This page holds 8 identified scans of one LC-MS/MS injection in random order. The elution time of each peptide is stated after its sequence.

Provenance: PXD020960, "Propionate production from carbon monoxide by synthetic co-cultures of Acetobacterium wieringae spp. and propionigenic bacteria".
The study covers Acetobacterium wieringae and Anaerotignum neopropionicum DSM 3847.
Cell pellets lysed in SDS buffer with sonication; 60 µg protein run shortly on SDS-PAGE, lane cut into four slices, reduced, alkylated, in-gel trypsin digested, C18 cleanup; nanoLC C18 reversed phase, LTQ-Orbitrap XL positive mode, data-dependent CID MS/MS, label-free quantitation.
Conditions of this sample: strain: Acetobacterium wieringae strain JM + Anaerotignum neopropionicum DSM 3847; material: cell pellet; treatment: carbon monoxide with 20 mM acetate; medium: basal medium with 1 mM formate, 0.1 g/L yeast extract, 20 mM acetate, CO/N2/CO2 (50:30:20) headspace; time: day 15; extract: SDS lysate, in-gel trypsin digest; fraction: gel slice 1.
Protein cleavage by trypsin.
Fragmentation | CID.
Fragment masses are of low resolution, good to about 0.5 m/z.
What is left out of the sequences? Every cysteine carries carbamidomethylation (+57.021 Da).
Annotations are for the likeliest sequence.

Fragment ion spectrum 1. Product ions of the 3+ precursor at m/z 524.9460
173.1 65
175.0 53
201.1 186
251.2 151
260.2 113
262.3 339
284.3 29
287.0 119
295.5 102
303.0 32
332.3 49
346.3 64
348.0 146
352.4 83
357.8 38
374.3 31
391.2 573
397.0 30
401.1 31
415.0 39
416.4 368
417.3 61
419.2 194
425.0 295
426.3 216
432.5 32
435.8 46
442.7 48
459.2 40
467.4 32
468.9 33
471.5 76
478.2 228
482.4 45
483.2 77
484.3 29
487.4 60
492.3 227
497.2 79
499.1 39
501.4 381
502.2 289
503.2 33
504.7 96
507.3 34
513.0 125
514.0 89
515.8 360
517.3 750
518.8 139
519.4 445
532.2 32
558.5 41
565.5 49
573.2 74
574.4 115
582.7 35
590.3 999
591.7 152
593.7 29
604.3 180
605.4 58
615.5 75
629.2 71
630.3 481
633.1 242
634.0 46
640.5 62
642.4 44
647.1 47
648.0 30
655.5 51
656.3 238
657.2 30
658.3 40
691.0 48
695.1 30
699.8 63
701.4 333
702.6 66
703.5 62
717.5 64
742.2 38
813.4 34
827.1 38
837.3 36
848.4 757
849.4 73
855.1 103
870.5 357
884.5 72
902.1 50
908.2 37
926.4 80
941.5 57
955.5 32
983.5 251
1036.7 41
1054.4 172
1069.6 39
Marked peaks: [(175.0, "y1"), (262.3, "y2"), (391.2, "y3"), (260.2, "y4++"), (590.3, "y5"), (352.4, "y6++"), (467.4, "y8++"), (574.4, "y10++"), (426.3, "b4"), (640.5, "b6"), (870.5, "b8"), (983.5, "b9"), (492.3, "b9++"), (1054.4, "b10"), (591.7, "b11++"), (656.3, "b12++")]
ID: KIAIVDDDLAQESR (high)
RT: 24.7 min

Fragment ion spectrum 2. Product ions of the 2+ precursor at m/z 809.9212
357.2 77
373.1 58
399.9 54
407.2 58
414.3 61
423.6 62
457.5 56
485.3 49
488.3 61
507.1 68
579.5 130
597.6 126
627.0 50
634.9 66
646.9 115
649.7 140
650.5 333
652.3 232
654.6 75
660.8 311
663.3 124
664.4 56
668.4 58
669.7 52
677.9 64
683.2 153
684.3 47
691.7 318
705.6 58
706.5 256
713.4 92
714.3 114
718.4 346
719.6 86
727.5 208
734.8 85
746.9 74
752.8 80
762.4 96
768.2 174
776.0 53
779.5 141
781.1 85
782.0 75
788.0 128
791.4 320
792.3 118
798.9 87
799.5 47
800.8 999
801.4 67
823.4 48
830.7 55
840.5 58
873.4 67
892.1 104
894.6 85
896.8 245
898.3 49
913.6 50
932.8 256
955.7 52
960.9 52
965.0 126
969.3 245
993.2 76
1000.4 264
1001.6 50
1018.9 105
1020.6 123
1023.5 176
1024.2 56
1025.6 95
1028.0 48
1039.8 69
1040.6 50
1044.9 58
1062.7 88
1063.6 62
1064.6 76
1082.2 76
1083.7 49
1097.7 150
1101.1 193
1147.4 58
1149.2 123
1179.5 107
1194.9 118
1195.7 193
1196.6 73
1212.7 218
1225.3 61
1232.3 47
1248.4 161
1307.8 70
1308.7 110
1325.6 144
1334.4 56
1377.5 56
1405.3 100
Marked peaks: [(407.2, "y4"), (579.5, "y6"), (650.5, "y7"), (779.5, "y8"), (1020.6, "y10"), (727.5, "b6"), (840.5, "b7"), (1097.7, "b10"), (1212.7, "b11"), (1325.6, "b12"), (1195.7, "b11-NH3"), (1307.8, "b12-H2O"), (1308.7, "b12-NH3"), (800.8, "parent-H2O++"), (1196.6, "b11-NH3 isotope")]
ID: QIEVEKLEAGDIGAF (high)
RT: 40.1 min

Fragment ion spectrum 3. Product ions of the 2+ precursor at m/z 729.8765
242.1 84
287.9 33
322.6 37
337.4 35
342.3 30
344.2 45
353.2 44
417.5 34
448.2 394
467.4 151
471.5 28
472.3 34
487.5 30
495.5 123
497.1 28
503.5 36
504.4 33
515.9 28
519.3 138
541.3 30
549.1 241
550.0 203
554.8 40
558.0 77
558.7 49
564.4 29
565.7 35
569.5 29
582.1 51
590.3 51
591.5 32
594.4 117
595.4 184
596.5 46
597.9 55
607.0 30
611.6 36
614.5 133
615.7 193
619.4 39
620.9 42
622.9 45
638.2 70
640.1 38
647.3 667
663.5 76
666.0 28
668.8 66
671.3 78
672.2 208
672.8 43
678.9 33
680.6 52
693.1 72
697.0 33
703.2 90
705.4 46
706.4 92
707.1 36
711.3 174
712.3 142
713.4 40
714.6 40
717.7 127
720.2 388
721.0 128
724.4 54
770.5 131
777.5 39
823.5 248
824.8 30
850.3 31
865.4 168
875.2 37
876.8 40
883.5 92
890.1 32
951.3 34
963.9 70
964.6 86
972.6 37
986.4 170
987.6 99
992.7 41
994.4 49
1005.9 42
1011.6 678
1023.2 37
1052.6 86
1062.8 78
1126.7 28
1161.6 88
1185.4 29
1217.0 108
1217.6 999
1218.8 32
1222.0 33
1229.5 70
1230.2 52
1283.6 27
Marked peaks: [(448.2, "y5"), (705.4, "y7"), (865.4, "y8"), (964.6, "y9"), (1217.6, "y12"), (495.5, "b5"), (594.4, "b6"), (883.5, "b8"), (1011.6, "b9"), (647.3, "b13++"), (467.4, "a5"), (1218.8, "y12 isotope")]
ID: KIPGVVCEQPGGAF (high)
RT: 29.3 min

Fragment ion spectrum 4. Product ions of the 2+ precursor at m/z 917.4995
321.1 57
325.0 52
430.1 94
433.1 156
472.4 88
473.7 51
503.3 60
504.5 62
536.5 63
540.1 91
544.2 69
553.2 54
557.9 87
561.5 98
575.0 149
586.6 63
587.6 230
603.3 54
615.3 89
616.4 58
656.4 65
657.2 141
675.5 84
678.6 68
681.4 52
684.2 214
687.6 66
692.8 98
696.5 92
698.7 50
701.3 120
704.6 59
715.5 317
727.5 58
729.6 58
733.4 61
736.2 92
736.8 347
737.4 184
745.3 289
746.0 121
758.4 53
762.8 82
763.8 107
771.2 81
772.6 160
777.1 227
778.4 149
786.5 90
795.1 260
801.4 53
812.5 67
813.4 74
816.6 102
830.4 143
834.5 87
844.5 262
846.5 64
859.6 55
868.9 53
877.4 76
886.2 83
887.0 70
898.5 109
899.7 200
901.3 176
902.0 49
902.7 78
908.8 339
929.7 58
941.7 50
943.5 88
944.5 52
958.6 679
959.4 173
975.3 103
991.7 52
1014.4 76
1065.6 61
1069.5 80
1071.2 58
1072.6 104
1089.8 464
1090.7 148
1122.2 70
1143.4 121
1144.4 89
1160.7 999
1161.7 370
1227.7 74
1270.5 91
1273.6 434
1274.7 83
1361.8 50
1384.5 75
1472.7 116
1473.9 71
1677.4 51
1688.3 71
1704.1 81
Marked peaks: [(715.5, "y6"), (830.4, "y7"), (901.3, "y8"), (958.6, "y9"), (1089.8, "y10"), (1160.7, "y11"), (1273.6, "y12"), (736.8, "y14++"), (433.1, "b4"), (561.5, "b5"), (745.3, "b7"), (1361.8, "b13"), (795.1, "b15++"), (844.5, "b16++"), (812.5, "y7-H2O"), (813.4, "y7-NH3"), (544.2, "b5-NH3"), (656.4, "b6-H2O"), (657.2, "b6-NH3"), (727.5, "b7-H2O"), (1472.7, "y14 or b14-NH3"), (908.8, "parent-H2O++"), (959.4, "y9 isotope"), (1090.7, "y10 isotope"), (1161.7, "y11 isotope"), (1274.7, "y12 isotope")]
ID: VYVAQIAMGADKNQVVK (high)
RT: 27.0 min

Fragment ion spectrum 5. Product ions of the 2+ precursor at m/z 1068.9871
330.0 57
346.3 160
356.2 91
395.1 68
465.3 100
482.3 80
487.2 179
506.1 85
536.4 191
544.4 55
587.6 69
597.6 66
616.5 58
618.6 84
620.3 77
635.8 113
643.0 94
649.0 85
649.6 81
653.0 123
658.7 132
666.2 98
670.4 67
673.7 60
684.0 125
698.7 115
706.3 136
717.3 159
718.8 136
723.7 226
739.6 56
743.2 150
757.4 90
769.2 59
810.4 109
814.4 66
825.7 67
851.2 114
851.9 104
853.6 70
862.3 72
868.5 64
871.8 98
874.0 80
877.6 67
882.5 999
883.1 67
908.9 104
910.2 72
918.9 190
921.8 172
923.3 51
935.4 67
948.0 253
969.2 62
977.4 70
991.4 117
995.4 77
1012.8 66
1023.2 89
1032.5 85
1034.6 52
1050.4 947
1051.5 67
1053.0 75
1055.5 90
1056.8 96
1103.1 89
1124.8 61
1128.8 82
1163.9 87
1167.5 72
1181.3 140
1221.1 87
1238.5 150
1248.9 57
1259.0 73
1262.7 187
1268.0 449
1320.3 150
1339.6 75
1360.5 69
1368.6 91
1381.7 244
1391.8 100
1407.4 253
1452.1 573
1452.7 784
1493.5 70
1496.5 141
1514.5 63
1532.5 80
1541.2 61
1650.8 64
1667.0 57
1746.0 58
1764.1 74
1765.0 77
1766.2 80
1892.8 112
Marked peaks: [(487.2, "y4"), (995.4, "y8"), (1181.3, "y10"), (1381.7, "y12"), (1452.7, "y13"), (882.5, "y16++"), (948.0, "y17++"), (1650.8, "b15"), (862.3, "y7-H2O"), (977.4, "y8-H2O"), (356.2, "b3-H2O"), (346.3, "a3"), (544.4, "a5")]
ID: ELMPTIAISDADMMMDQPK (high)
RT: 46.4 min

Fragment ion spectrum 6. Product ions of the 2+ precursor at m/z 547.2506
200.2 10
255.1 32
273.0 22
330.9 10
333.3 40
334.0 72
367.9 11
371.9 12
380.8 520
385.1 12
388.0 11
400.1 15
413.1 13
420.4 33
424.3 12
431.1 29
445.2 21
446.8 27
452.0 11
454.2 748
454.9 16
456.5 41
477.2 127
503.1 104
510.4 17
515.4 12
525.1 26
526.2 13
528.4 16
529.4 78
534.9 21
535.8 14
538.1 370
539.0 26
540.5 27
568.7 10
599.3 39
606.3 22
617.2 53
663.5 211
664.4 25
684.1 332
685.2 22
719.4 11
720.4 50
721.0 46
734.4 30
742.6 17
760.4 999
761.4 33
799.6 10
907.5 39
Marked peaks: [(333.3, "y3"), (420.4, "y4"), (477.2, "y5"), (606.3, "y6"), (663.5, "y7"), (760.4, "y8"), (380.8, "y8++"), (907.5, "y9"), (454.2, "y9++"), (334.0, "b3"), (431.1, "b4"), (617.2, "b6"), (599.3, "b6-H2O"), (503.1, "y10-H2O++ or y10-NH3++"), (538.1, "parent-H2O++"), (664.4, "y7 isotope")]
ID: ADFPGEGSGTR (high)
RT: 17.4 min

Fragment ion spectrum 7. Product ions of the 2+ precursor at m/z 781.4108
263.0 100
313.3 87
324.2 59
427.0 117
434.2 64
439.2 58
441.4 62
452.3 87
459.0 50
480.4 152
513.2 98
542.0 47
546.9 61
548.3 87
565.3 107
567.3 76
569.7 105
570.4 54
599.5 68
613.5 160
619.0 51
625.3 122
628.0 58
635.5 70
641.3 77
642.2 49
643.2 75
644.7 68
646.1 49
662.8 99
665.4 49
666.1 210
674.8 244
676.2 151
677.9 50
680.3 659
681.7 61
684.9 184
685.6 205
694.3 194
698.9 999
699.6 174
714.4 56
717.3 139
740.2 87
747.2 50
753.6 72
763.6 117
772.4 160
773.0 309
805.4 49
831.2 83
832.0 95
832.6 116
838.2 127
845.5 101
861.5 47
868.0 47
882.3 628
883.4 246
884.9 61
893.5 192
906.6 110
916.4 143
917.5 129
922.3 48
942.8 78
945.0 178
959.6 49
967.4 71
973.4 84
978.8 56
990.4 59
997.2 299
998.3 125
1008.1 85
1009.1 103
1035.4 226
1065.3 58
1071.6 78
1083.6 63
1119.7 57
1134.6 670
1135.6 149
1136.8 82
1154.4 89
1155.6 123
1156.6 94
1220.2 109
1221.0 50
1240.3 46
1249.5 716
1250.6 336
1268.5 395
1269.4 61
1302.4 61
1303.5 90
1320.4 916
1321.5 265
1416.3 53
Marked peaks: [(882.3, "y7"), (997.2, "y8"), (1320.4, "y11"), (452.3, "b4"), (565.3, "b5"), (680.3, "b6"), (1035.4, "b9"), (1134.6, "b10"), (1249.5, "b11"), (625.3, "b11++"), (698.9, "b12++"), (1302.4, "y11-H2O"), (434.2, "b4-H2O"), (548.3, "b5-NH3"), (772.4, "parent-H2O++"), (883.4, "y7 isotope"), (998.3, "y8 isotope"), (1135.6, "b10 isotope"), (1250.6, "b11 isotope"), (1321.5, "y11 isotope")]
ID: LKPILDPEEVDFF (high)
RT: 50.2 min

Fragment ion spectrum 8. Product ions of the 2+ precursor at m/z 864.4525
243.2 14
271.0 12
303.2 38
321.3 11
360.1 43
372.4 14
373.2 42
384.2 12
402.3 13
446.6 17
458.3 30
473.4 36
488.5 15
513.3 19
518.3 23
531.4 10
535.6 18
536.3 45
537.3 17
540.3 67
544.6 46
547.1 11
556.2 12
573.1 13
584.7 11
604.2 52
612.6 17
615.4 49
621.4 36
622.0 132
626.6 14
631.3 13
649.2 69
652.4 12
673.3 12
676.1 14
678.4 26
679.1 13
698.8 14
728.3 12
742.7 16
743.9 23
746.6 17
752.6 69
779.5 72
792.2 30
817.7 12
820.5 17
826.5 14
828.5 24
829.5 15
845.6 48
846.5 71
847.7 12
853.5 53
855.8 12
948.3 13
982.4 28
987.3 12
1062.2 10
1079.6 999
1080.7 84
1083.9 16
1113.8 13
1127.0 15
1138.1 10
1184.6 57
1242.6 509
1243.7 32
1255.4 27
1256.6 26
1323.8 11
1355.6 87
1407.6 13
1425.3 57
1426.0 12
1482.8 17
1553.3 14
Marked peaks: [(303.2, "y3"), (473.4, "y5"), (544.6, "y6"), (615.4, "y7"), (752.6, "y8"), (853.5, "y9"), (982.4, "y10"), (1079.6, "y11"), (540.3, "y11++"), (1242.6, "y12"), (622.0, "y12++"), (1355.6, "y13"), (678.4, "y13++"), (743.9, "y14++"), (779.5, "y15++"), (373.2, "b4"), (649.2, "b6"), (1184.6, "b11"), (458.3, "a5"), (621.4, "a6"), (1080.7, "y11 isotope"), (1243.7, "y12 isotope")]
ID: GIAMIYPETHAAGIGAR (high)
RT: 29.2 min